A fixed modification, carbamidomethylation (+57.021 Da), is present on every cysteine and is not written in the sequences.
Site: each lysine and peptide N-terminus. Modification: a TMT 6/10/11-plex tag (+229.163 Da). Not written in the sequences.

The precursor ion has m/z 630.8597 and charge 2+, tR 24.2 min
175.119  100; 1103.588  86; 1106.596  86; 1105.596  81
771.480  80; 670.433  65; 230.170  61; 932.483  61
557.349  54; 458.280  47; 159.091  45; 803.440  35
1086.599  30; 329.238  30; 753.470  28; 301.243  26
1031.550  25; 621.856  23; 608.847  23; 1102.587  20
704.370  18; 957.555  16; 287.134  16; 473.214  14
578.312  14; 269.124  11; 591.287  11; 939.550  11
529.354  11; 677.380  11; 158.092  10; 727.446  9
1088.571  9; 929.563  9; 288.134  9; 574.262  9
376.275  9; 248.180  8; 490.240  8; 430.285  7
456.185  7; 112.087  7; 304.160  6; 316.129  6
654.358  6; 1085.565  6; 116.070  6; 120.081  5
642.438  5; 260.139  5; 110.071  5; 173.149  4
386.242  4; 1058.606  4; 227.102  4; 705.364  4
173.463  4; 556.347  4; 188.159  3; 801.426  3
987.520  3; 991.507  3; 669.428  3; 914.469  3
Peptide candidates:
1) VEVITWER (0.99)
Molecular formula: C55[13C]4H94N13[15N]O16 | Explained intensity: 65% | Taxon: Chaetomium thermophilum | Residues whose order the peaks leave open: none
What each peak is:
175.119 → y1 +R
304.160 → y2 +E
490.240 → y3 +W
591.287 → y4 +T
704.370 → y5 +I
803.440 → y6 +V
932.483 → y7 +E
329.238 → b1 +V
458.280 → b2 +E
557.349 → b3 +V
670.433 → b4 +I
771.480 → b5 +T
957.555 → b6 +W
1086.599 → b7 +E
158.092 → y1-NH3
287.134 → y2-NH3
473.214 → y3-NH3
574.262 → y4-NH3
914.469 → y7-H2O
753.470 → b5-H2O
939.550 → b6-H2O
301.243 → a1
430.285 → a2
529.354 → a3
642.438 → a4
929.563 → a6
1058.606 → a7
621.856 → prec-H2O++
260.139 → TW-CO internal
288.134 → TW internal
316.129 → WE internal
112.087 → imm. R-NH3
159.091 → imm. W
230.170 → cleaved tag

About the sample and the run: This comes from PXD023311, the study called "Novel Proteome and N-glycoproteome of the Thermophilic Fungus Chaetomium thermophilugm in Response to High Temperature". Species of origin: Thermochaetoides thermophila. Experimental condition: strain: CGMCC 3.17990; material: mycelium; medium: CCM medium; time: 3 days growth; temperature: 30, 50 and 55 °C mixed in one TMT set; fraction: 1. The digestion used trypsin. The spectra come from Q Exactive Plus, and fragmentation was by HCD.